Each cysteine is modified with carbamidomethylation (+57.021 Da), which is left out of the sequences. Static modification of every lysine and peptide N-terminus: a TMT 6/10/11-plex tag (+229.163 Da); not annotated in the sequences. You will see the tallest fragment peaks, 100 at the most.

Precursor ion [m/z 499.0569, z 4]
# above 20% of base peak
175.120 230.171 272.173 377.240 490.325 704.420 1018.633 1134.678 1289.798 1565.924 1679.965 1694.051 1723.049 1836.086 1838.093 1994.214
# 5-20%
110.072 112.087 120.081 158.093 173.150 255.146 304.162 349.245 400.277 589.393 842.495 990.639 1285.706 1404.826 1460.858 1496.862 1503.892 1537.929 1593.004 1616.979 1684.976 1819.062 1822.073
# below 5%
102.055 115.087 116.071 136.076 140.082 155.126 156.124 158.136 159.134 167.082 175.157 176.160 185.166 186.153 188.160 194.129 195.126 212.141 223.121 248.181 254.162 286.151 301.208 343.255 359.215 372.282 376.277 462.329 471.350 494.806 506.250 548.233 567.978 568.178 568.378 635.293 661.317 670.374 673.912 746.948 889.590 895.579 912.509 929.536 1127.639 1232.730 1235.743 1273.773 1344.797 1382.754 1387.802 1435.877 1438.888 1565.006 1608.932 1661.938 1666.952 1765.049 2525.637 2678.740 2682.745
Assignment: FLVDSSKKEPR 0.99
Mods: only the fixed ones
Theoretical neutral mass: 1992.1976 Da
Error: +0.4 ppm
Explained intensity: 42%
Bond coverage: 8 of 10
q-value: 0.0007
Species: Homo sapiens
Annotation: Imm-E = 102.06 | Imm-R-NH3 = 112.09 | Imm-F = 120.08 | y1-NH3 = 158.09 | y1 = 175.12 | whole tag = 230.17 | y2-H2O = 254.16 | y2-NH3 = 255.15 | y2 = 272.17 | a1 = 349.25 | b1 = 377.24 | a2 = 462.33 | b2 = 490.33 | p-NH3++++ = 494.81 | b3 = 589.39 | b4 = 704.42 | internal-SSKK = 889.59 | b7 = 1235.74 | y7 = 1289.80 | y8-NH3 = 1387.80 | y8 = 1404.83 | y9 = 1503.89 | a8 = 1565.01 | b8 = 1593.00 | y10 = 1616.98

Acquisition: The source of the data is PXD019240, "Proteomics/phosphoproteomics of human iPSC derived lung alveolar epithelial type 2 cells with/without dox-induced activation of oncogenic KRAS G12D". Sample origin: Homo sapiens. Recorded for this sample: strain: iPSC line with NKX2-1 GFP and SFTPC tdTomato reporters; material: iPSC-derived alveolar epithelial type 2 cells; genotype: doxycycline-inducible KRAS G12D in AAVS1; extract: whole proteome; tmt mix: doxycycline vs vehicle. The peptides result from digestion with trypsin. Measured on Q Exactive HF-X. Charge deconvolution was applied to those fragments whose charge was readable.